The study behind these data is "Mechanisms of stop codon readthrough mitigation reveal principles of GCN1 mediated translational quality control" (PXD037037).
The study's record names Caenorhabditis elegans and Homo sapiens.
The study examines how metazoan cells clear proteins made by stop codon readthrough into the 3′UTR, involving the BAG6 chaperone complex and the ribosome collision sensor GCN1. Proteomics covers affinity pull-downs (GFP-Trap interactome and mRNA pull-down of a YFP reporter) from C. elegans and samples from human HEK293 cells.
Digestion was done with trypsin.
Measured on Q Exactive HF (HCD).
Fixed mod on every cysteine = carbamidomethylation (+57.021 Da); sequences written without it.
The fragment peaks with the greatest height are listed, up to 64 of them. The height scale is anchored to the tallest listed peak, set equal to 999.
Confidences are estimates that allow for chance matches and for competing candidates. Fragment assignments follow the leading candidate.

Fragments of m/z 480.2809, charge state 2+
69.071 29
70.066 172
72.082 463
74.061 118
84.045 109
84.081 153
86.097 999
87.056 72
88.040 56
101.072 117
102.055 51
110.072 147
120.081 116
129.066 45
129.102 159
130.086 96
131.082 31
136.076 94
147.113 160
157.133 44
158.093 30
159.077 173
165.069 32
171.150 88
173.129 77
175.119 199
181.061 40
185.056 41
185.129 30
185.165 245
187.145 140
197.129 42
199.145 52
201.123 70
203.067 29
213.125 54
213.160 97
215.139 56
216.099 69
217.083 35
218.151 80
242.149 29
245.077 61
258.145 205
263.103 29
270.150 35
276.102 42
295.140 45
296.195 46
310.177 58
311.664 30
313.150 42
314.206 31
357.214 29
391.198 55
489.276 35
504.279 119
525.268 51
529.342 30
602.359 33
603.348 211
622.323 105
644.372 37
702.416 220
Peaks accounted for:
y1+ +R	175.119
y3+ +TD	391.198
y4+ +L	504.279
y5+ +V	603.348
y6+ +V	702.416
b2+ +TG	159.077
b3+ +V	258.145
b4+ +V	357.214
y1-NH3+	158.093
a1+	74.061
a2+	131.082
int(VV-CO)	171.150
int(VL-CO)	185.165
int(LT-CO)	187.145
int(LT-H2O)	197.129
int(VV)	199.145
int(VL)	213.160
int(LT)	215.139
int(TD)	217.083
int(VLT-H2O)	296.195
int(VLT)	314.206
imm V	72.082
imm L/I	86.097
imm D	88.040
Ranking:
#1 TGVVVLTDR (99%)
Chemical formula: C41H74N12O14 | Theoretical neutral mass: 958.5447 Da | Matched intensity: 58% | Cleavages seen: 6 of 8 | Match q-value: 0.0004 | Source protein: Proteasome subunit beta (pbs-7, P90868) | Precursor neutral mass: 958.547 Da | Order not fixed by the main ion series: T1-G2, T7-D8